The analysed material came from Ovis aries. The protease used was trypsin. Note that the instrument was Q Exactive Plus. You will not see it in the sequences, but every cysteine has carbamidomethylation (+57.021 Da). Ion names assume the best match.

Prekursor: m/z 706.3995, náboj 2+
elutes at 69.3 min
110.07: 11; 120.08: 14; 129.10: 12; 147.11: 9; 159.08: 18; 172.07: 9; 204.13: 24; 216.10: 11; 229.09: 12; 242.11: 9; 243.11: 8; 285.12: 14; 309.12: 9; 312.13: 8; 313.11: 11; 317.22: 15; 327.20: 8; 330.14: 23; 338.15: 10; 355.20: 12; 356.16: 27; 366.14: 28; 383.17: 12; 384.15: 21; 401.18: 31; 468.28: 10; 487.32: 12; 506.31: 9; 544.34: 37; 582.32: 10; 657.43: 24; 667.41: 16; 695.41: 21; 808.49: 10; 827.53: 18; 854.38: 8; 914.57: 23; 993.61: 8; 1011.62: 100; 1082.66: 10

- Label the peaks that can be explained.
  y(1)-18 at 129.10; y(1) at 147.11; b(2) at 159.08; internal GN at 172.07; y(2) at 204.13; b(3) at 216.10; internal GGN at 229.09; internal PSG at 242.11; internal GNA at 243.11; b(4)-18 at 312.13; b(4)-17 at 313.11; y(3) at 317.22; b(4) at 330.14; internal PSGL at 355.20; b(5)-18 at 383.17; b(5)-17 at 384.15; b(5) at 401.18; internal PSGLL at 468.28; y(5) at 487.32; y(11)^2 at 506.31; y(6) at 544.34; y(7) at 657.43; y(9) at 827.53; y(10) at 914.57; y(11)-18 at 993.61; y(11) at 1011.62; y(12) at 1082.66

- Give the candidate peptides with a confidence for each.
  TGGNAPSGLLGGLLGK 99%